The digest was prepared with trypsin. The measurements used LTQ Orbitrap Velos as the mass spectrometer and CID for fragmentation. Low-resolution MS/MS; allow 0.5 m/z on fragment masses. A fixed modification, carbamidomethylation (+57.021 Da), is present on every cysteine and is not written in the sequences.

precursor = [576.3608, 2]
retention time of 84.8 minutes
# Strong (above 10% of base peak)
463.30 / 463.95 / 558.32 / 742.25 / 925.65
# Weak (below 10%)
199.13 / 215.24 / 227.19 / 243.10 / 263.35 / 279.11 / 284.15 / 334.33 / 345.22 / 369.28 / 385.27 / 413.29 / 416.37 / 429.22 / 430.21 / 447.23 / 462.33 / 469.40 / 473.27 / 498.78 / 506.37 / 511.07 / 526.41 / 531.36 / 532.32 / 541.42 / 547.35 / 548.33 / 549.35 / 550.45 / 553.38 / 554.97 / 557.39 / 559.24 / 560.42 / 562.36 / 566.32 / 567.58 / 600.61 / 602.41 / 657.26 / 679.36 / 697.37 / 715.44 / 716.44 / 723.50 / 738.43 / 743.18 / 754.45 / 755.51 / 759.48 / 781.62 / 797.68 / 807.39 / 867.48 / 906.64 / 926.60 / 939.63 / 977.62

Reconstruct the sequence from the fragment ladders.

The neutral mass calculated from the precursor m/z 576.3608 and charge 2+ is 1150.707 Da.

Take water plus a proton (19.018) as the start and read the y series from the C-terminus:
y ion 345.22: +326.20 = possibly Y + Y
y ion 473.27: +128.05 = K/Q
y ion 602.41: +129.14 = E
y ion 715.44: +113.03 = L/I
y ion 925.65: +210.21 = a gap, perhaps L/I + P
Last y -> MH+ (whole peptide): 226.06 = a gap, perhaps E + P, or L/I + L/I

Here is the b series, read from the N-terminus and starting from a proton (1.007):
b2 227.19: +226.18 = a gap, perhaps E + P, or L/I + L/I
b ion 550.45: +323.26 = a gap, perhaps C(+57.02) + Y, or H + W
b ion 906.64: +356.19 = unidentified residues
b ion 977.62: +70.98 = A
End of the b ladder to MH+ - H2O: 156.08 = R

From b 906.64, y 345.22 and the neutral mass: 99.14 = V

That gives [226.18 Da][210.21 Da]LE(K/Q)VAR; these steps do not settle the rest. Each L may be isoleucine.

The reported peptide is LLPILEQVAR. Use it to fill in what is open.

226.18: LL, 226.168 by calculation
210.21: PI, 210.137 by calculation
Whole peptide: calculated 1150.707 Da, measured 1150.707.

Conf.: 0.99
Fragment ions: a2 at 199.13; b2 at 227.19; y3 at 345.22; y8²⁺ at 463.30; y4 at 473.27; b5 at 550.45; precursor-H2O²⁺ at 567.58; y5 at 602.41; y6 at 715.44; y6 M+1 at 716.44; b8 at 906.64; y8 at 925.65; y8 M+1 at 926.60; b9 at 977.62